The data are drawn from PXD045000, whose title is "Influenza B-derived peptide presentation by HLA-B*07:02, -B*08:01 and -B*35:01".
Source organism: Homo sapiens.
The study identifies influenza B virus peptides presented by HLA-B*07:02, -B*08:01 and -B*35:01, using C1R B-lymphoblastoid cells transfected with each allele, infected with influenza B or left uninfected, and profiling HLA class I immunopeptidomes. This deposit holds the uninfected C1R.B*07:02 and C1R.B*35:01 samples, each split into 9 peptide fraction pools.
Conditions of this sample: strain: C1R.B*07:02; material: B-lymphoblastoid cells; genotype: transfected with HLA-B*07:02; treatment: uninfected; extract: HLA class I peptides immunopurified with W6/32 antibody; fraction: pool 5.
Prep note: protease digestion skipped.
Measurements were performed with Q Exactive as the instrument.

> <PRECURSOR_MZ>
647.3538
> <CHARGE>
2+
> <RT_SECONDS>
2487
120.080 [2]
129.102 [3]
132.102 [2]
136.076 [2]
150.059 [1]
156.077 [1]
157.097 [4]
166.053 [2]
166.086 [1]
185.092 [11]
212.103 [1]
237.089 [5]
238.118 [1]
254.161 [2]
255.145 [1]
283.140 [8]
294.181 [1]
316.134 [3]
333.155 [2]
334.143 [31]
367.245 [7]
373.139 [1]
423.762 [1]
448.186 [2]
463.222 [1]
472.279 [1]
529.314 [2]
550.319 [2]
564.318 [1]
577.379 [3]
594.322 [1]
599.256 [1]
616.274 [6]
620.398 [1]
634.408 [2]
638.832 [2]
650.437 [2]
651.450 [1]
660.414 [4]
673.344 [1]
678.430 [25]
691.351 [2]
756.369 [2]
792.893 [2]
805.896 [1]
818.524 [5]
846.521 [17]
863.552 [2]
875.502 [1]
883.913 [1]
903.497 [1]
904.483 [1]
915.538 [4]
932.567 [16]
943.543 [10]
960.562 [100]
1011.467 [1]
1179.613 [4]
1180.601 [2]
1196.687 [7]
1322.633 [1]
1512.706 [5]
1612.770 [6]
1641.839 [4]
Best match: RPIPLTPANPSM (0.99)
Modifications: none
Formula: C57H96N16O16S
Precursor error: +1.5 ppm
Intensity explained: 78%
Protein's organism: Homo sapiens
Order not shown by the fragments: R1-P2, P4-L5, P7-A8
Labelled peaks:
y1 150.059
y2 237.089
y3 334.143
y4 448.186
y6 616.274
b2 254.161
b3 367.245
b5 577.379
b6 678.430
b8 846.521
b8 2+ 423.762
b9 960.562
b10 2+ 529.314
y3-H2O 316.134
y6-NH3 599.256
b6-H2O 660.414
b9-NH3 943.543
b11-NH3 2+ 564.318
a6 650.437
a8 818.524
a9 932.567
precursor-NH3 2+ 638.832
int PS-CO 157.097
int PS 185.092
int NP 212.103
int PAN 283.140
int PLTPAN 594.322